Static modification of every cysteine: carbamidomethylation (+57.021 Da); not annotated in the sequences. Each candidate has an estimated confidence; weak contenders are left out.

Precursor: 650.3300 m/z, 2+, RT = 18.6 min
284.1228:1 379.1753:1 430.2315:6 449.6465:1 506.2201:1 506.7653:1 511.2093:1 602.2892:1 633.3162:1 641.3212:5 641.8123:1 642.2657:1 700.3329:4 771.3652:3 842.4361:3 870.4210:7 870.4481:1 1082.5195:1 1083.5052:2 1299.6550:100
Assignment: ERGELDAVPDAK
Probability: 0.90
PTMs: none
Elemental formula: C54H90N16O21
Bond coverage: 4 of 11
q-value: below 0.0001
Protein match: Kef-type K+ transport system (CCNA_01568, A0A0H3C9S1)
Measured neutral mass: 1298.645 Da
Order not shown by the fragments: E1-D6, P9-D10, A11-K12
Assigned peaks:
284.1228 1 unknown
379.1753 1 unknown
430.2315 6 y4
449.6465 1 unknown
506.2201 1 unknown
506.7653 1 unknown
511.2093 1 unknown
602.2892 1 unknown
633.3162 1 unknown
641.3212 5 precursor-H2O++
641.8123 1 precursor-NH3++
642.2657 1 unknown
700.3329 4 b6
771.3652 3 b7
842.4361 3 a8
870.4210 7 b8
870.4481 1 unknown
1082.5195 1 b10
1083.5052 2 unknown
1299.6550 100 precursor

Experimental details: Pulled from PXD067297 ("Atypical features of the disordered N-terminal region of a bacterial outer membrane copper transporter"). Sample: Caulobacter vibrioides NA1000. Conditions of this sample: strain: NA1000; medium: PYE. Enzymatic digestion was performed using trypsin. What were the spectra measured on? timsTOF Pro.